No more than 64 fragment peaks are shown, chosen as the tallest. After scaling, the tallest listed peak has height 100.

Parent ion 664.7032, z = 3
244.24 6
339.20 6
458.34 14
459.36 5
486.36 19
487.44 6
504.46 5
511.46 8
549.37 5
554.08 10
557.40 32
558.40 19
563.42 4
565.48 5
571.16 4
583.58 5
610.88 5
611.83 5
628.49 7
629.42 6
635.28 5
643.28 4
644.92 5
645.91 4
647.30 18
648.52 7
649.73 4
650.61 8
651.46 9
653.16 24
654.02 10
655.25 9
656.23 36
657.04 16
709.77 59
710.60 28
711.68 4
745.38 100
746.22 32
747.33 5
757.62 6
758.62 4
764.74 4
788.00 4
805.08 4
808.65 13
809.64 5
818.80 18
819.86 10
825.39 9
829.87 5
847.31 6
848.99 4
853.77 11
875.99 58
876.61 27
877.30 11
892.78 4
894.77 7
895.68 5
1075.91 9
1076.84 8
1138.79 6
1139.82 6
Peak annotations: y2 = 244.24, y5 = 511.46, y7 = 757.62, y10 2+ = 554.08, y13 2+ = 709.77, y14 2+ = 745.38, y8-H2O = 876.61, b5-H2O = 486.36, b6-H2O = 557.40, b7-H2O = 656.23, y15 2+ or b16 2+ = 818.80, b5-H2O isotope = 487.44, b7-H2O isotope = 657.04
Likeliest peptide: EIGGFAVPDVLHFVPGLPK, firm
Modifications: none; Formula: C96H146N22O24; Mass error: -0.1 ppm; Share of listed intensity explained: 42%; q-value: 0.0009; Measured neutral mass: 1991.088 Da; Stretches of unproven order: E1-F5, V7-D9, V10-H12, F13-V14, P15-L17, P18-K19

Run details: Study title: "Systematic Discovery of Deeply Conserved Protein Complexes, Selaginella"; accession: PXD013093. Derived from Selaginella moellendorffii. Co-fractionation mass spectrometry of a native protein extract from the spike moss Selaginella moellendorffii to discover conserved protein complexes. One extract from green tissue was separated by size exclusion chromatography and by a triple-column ion exchange series, and each fraction was analysed by LC-MS/MS. Sample details: run type: fraction series; material: green tissue; extract: native protein extract, size exclusion chromatography; fraction: SEC fraction 20. Protein digestion was performed with trypsin. Which instrument? Orbitrap Fusion Lumos. Low-resolution MS/MS; allow 0.5 m/z on fragment masses.